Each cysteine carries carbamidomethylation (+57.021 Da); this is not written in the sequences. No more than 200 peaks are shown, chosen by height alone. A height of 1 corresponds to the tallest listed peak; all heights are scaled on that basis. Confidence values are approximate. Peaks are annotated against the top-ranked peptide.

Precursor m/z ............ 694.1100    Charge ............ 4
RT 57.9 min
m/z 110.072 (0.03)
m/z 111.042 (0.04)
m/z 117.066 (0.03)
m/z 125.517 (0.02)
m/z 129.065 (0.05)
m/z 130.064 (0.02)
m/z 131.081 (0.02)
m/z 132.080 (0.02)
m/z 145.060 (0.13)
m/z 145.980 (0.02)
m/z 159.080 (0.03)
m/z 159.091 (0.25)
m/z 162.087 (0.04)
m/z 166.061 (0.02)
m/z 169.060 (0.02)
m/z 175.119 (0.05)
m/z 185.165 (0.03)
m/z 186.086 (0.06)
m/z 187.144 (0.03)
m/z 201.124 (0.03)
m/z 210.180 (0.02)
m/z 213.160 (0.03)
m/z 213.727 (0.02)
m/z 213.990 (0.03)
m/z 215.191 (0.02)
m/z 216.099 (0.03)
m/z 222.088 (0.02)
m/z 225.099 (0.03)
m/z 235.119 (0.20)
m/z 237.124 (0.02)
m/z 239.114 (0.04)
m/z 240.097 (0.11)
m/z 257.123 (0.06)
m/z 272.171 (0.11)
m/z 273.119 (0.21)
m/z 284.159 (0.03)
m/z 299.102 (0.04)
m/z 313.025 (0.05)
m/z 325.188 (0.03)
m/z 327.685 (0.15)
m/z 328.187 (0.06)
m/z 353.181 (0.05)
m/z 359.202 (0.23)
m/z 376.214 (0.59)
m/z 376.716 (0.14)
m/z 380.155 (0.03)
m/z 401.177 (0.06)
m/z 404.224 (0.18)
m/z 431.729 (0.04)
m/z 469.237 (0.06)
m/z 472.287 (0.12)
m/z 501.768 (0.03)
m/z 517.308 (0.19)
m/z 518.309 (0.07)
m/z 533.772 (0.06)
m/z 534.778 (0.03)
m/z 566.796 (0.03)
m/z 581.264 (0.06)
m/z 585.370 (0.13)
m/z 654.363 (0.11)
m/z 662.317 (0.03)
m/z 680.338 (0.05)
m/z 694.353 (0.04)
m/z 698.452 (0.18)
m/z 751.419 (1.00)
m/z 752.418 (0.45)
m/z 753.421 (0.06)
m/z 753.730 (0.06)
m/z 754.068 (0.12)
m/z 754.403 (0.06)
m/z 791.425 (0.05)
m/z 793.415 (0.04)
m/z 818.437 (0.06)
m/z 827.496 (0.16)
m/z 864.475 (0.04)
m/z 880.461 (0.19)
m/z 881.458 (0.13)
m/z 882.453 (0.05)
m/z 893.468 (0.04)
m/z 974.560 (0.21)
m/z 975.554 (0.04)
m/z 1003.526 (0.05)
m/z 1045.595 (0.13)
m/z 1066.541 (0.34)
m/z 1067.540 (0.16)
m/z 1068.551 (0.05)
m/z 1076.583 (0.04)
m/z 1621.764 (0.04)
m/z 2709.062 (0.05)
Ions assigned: y6 751.42, y6^2 376.21, y6+i 752.42, y8 1066.54, immonium W 159.09, b3 273.12, int PH 235.12, y7 880.46, y4 517.31, y3 404.22, y8+i 1067.54, y5^2 327.69, y6^2+i 376.72, b2 145.06, y7+i 881.46, y19^3 754.07, y5 654.36, y4+i 518.31, y6+2i 753.42, int GQ 186.09, y8^2 533.77, b4 401.18, y5^2+i 328.19, y19^3+i 754.40, int QQ 257.12, y1 175.12, y8+2i 1068.55, y7+2i 882.45, y7-18^2 431.73, int LV 213.16, a2 117.07, int LS 201.12, int LV-28 185.17, immonium H 110.07, int SH 225.10
Match: SGQQLVEQ[Deamidated]SHVVLSTLWEPHITQR, 85%; alternatively anything else, 15%
PTMs: deamidation on Q8
Error: -3.1 ppm
Share of listed intensity explained: 64%
Precursor neutral mass: 2772.411 Da
Order not fixed by the main ion series: S1-G2, V6-L16, T22-Q23

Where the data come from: This sample is of Homo sapiens origin. Method used for fragmentation: HCD.